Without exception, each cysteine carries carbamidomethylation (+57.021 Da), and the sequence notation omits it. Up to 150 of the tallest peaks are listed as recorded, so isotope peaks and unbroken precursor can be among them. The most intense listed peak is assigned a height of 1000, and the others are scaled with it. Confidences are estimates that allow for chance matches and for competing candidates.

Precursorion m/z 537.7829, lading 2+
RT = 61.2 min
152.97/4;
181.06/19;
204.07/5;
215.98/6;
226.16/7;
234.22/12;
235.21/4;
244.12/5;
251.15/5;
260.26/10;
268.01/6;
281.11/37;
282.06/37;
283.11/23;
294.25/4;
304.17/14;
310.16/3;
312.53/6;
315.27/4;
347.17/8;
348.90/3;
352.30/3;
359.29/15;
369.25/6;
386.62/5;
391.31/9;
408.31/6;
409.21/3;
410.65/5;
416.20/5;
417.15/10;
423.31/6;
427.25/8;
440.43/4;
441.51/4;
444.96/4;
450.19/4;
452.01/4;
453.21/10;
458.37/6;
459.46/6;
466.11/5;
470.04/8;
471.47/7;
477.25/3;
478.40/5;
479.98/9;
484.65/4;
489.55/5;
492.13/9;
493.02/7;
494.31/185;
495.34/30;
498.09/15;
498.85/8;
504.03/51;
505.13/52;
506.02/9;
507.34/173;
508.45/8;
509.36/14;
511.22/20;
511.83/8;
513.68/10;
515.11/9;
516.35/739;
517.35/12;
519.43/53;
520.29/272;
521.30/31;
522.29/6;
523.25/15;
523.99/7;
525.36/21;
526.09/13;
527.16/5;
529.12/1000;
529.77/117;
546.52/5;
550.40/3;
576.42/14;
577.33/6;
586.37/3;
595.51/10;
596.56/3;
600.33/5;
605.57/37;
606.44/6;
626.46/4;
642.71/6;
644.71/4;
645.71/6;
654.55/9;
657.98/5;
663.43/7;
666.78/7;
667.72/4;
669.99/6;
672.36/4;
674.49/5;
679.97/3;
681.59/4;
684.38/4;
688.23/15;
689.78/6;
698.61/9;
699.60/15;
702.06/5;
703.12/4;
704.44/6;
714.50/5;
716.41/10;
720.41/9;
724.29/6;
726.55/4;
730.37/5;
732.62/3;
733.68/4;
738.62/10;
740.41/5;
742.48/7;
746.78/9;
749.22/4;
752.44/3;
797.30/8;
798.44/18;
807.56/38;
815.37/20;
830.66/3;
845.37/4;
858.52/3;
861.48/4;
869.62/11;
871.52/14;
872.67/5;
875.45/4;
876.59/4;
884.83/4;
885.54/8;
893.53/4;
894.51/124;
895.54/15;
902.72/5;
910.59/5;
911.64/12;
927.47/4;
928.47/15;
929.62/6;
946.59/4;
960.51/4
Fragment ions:
  605.57 y5
  807.56 y7
  894.51 y8
  815.37 b7
  529.12 precursor-18(2+)
  606.44 y5 M+1
  895.54 y8 M+1
Top candidate: [Carbamyl]-HSSDFVVIK (prob. 75%) / anything else (prob. 25%)
Precursor neutral mass: 1073.551 Da

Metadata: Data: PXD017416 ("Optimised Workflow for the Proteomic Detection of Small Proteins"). The sample was obtained from Bacillus subtilis subsp. subtilis str. 168. Sample conditions: strain: 168 trp+; material: cells; extract: Lys-C digest; method: LTQ Orbitrap Elite, CID. The method of fragmentation was CID. Expect fragment mass errors of up to 0.5 m/z.